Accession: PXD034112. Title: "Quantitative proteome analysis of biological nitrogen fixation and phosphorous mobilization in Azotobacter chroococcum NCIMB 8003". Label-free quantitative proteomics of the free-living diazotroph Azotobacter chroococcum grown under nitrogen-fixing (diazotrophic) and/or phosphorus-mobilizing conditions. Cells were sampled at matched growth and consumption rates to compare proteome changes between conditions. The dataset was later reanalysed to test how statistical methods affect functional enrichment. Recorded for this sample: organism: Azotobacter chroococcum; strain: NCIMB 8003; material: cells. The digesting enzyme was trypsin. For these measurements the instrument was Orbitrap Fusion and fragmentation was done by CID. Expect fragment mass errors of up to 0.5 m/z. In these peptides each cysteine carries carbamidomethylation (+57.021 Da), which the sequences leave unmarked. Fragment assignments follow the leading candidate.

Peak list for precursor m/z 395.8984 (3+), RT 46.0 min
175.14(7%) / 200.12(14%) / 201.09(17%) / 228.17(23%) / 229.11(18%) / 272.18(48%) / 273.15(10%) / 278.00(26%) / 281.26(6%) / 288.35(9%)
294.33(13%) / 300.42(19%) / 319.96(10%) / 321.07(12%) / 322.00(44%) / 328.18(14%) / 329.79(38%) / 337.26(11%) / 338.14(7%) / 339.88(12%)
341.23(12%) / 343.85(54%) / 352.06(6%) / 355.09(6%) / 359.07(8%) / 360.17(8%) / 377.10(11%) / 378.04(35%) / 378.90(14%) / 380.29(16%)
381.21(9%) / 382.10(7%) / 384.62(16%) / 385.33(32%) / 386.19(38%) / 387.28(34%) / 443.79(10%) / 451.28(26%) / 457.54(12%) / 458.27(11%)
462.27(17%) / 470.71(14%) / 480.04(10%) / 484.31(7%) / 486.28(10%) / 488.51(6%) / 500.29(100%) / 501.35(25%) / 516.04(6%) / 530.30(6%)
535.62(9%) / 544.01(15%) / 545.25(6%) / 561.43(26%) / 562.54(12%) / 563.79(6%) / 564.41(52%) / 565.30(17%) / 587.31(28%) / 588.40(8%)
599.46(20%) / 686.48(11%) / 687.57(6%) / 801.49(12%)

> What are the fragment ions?
m/z 175.14: y1 +R
m/z 272.18: y2 +P
m/z 385.33: y3 +I
m/z 500.29: y4 +D
m/z 599.46: y5 +V
m/z 300.42: y5^2+
m/z 480.04: y8^2+ +VME
m/z 544.01: y9^2+ +K
m/z 228.17: b2 +VK
m/z 458.27: b4 +VM
m/z 587.31: b5 +E
m/z 294.33: b5^2+
m/z 686.48: b6 +V
m/z 343.85: b6^2+
m/z 801.49: b7 +D
m/z 200.12: a2
m/z 501.35: y4 13C
m/z 588.40: b5 13C
m/z 687.57: b6 13C

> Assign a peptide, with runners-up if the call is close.
1. VKVMEVDIPR [0.99]

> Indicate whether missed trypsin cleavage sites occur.
Total missed: 1 (after K2).

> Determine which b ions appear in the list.
b2, b4, b5, b6 and b7.